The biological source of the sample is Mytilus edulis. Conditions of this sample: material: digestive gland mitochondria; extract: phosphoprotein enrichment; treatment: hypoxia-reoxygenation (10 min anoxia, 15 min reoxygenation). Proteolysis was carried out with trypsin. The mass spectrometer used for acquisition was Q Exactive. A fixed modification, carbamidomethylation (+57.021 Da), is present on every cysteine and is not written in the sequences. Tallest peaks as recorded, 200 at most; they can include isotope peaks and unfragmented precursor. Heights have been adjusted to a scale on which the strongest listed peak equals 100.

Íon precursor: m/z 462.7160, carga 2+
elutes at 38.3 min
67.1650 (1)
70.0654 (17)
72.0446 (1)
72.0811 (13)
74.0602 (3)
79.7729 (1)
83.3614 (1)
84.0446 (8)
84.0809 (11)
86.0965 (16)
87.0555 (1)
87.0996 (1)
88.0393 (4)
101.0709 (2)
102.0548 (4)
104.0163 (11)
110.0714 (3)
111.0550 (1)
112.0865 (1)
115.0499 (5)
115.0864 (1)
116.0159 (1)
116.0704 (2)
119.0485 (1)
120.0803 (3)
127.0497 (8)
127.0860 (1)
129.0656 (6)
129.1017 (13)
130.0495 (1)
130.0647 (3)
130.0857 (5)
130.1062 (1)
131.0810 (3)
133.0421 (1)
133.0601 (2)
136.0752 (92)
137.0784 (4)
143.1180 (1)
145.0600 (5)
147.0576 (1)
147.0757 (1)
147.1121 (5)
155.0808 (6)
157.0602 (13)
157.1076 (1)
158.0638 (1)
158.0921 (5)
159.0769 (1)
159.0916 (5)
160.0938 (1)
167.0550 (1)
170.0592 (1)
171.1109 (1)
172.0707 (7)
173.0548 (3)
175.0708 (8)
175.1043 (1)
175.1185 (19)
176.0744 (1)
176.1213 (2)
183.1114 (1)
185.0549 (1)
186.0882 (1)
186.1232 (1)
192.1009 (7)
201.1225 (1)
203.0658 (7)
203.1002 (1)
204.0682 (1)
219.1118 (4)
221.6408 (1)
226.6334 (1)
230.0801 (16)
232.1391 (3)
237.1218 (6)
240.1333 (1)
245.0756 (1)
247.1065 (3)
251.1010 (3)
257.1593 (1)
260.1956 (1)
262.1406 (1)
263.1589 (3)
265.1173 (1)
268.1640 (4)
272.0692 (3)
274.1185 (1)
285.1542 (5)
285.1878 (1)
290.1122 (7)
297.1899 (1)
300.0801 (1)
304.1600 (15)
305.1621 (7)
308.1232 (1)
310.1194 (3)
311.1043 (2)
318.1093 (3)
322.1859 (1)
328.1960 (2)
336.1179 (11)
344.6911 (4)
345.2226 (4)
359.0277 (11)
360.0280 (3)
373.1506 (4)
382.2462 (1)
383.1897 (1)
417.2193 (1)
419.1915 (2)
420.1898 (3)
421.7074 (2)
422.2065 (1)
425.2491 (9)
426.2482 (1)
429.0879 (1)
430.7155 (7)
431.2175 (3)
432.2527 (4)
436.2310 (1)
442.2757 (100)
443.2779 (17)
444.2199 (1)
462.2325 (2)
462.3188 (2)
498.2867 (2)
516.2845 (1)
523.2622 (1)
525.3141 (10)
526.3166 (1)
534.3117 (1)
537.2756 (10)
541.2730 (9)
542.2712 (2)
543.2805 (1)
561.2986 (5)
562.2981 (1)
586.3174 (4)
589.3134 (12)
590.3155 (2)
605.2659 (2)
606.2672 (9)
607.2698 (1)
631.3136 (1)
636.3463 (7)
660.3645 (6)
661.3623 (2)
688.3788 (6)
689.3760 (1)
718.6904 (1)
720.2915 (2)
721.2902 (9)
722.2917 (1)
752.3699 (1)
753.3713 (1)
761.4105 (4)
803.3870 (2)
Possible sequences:
1. GDYM[+15.9949]PGLR (99%)
Theoretical neutral mass: 923.4171 Da; Precursor error: +0.4 ppm; Explained intensity: 49%; Bond coverage: 5 of 7; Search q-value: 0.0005; Source protein: Pyruvate dehydrogenase E1 component subunit alpha (MEDL_43508, A0A8S3THU1); Residues: 241-248; Neutral mass: 923.417 Da; Residues the ladder does not order: G1-D2, G6-L7
What each peak is:
70.0654: P immonium
86.0965: L/I immonium
87.0996: L/I immonium iso1
88.0393: D immonium
112.0865: R-NH3 immonium
127.0860: internal PG-CO
136.0752: Y immonium
137.0784: Y immonium iso1
143.1180: internal GL-CO
145.0600: a2
155.0808: internal PG
157.1076: y1-H2O
158.0921: y1-NH3
171.1109: internal GL
173.0548: b2
175.1185: y1
176.1213: y1 iso1
221.6408: y4(2+)
268.1640: internal PGL
308.1232: a3
311.1043: internal YM[+15.9949]
318.1093: b3-H2O
328.1960: y3-NH3
336.1179: b3
345.2226: y3
425.2491: y4-NH3
426.2482: y4-NH3 iso1
430.7155: precursor-CH4SO(2+)
431.2175: precursor-CH4SO(2+) iso1
442.2757: y4
443.2779: y4 iso1
525.3141: y5-CH4SO
526.3166: y5-CH4SO iso1
589.3134: y5
590.3155: y5 iso1
688.3788: y6-CH4SO
689.3760: y6-CH4SO iso1
752.3699: y6
753.3713: y6 iso1